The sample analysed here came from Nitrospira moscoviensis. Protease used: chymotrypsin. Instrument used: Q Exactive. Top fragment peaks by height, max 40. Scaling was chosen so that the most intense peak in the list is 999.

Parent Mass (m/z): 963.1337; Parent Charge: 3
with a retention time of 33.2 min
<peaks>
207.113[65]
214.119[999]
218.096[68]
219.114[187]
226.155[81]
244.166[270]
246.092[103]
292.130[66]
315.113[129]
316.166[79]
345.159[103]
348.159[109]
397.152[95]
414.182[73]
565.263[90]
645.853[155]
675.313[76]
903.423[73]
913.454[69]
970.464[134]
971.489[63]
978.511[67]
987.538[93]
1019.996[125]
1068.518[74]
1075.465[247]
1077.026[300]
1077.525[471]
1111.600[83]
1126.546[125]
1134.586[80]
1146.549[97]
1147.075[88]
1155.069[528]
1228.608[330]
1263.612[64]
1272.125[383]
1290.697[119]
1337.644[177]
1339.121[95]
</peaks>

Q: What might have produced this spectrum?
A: VNMSFGVNVNSFGEDRGVGRISPSNTF (confidence 99%)

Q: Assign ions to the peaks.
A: 214.119 b2 | 218.096 internal NM-CO | 246.092 internal NM | 292.130 internal SFG | 345.159 b3 | 414.182 b4-H2O | 565.263 y5 | 645.853 y12++ | 913.454 y17++ | 970.464 y18++ | 978.511 y9 | 1019.996 y19++ | 1068.518 y20-NH3++ | 1077.026 y20++ | 1077.525 y20++ iso1 | 1126.546 y21++ | 1134.586 y11 | 1146.549 y22-NH3++ | 1155.069 y22++ | 1228.608 y23++ | 1263.612 y24-NH3++ | 1272.125 y24++ | 1290.697 y12 | 1337.644 y25++

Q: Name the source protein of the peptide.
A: Outer membrane protein beta-barrel domain-containing protein (NITMOv2_0306, A0A0K2G798), residues 133 to 159.

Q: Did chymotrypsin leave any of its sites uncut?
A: n = 2; after F5 and F12.

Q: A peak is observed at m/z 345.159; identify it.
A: Ion b3 is the peak at m/z 345.159: the first 3 residues (VNM), charge 1+.